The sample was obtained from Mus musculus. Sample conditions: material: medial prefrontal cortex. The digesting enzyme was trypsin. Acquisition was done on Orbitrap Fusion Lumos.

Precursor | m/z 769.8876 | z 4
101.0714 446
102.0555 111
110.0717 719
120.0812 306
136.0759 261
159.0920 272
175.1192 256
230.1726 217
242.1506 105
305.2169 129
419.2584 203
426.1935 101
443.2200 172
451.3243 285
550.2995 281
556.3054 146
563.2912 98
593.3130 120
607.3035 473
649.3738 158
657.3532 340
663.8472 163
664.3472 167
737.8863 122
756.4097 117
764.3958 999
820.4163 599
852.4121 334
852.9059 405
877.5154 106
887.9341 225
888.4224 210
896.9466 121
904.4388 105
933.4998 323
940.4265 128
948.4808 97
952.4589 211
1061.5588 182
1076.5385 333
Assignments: {"175.1192": "y1 +R", "443.2200": "y3 +MH", "556.3054": "y4 +L", "657.3532": "y5 +T", "820.4163": "y6 +Y", "933.4998": "y7 +I", "1061.5588": "y8 +Q", "419.2584": "b1 +[+304.2071]-N", "550.2995": "b2 +M", "649.3738": "b3 +V", "764.3958": "b4 +D", "948.4808": "b6 +PS", "1076.5385": "b7 +Q", "607.3035": "b8++ +H", "663.8472": "b9++ +I", "852.4121": "b12++ +FDD", "887.9341": "b13++ +A", "426.1935": "y3-NH3", "242.1506": "int. QL", "563.2912": "int. PSQHI", "101.0714": "Q immonium", "110.0717": "H immonium", "120.0812": "F immonium", "136.0759": "Y immonium", "305.2169": "tag ion", "664.3472": "b9++ isotope"}
Shortlist:
* [+304.2071]-NMVDPSQHIFDDAQLQIYTLMHR: very likely
Modifications: a TMTpro tag on the N-terminus; Formula: C129[13C]7H211N35[15N]2O40S2; Calculated mass: 3075.5231 Da; Precursor error: -0.6 ppm; Share of listed intensity explained: 75%; Cleavages seen: 17 of 22; Protein match: Regulator of G-protein signaling 20 (Rgs20, Q9QZB1); Taxon: Mus musculus; Precursor neutral mass: 3075.521 Da; Order not shown by the fragments: P5-S6, F10-D12, Q14-L15, M21-H22